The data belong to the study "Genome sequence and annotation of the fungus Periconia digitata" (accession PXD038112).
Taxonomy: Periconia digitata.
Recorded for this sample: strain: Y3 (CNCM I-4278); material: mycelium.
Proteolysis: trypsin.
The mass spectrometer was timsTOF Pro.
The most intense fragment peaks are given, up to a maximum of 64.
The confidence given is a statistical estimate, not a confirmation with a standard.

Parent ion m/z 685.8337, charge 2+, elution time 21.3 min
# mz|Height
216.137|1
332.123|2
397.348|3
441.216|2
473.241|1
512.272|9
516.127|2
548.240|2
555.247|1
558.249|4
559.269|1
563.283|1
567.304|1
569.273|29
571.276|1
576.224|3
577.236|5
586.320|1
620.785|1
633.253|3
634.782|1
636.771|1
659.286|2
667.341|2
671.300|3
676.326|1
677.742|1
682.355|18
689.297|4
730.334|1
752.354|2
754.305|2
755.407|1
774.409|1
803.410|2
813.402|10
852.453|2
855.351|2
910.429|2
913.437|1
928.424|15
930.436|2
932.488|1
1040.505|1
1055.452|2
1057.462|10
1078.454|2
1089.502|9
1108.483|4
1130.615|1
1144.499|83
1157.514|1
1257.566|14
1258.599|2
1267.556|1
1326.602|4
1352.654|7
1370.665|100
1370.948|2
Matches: {"LISEDMLGAEHR": "99%"}
Formula: C57H95N17O20S
Monoisotopic mass: 1369.6660 Da
Precursor mass error: -9.6 ppm
Matched intensity: 73%
Bond coverage: 8 of 11
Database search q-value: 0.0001
From protein: RING-type E3 ubiquitin transferase (PDIGIT_LOCUS7174, A0A9W4UDS6)
Protein positions: 301-312
Organism: Periconia digitata
Fragment annotation: {"y3": 441.216, "y5": 569.273, "y6": 682.355, "y7": 813.402, "y8": 928.424, "y9": 1057.462, "y10": 1144.499, "y11": 1257.566, "b9": 930.436, "y11-NH3^2": 620.785, "b6-H2O": 671.300, "precursor": 1370.665}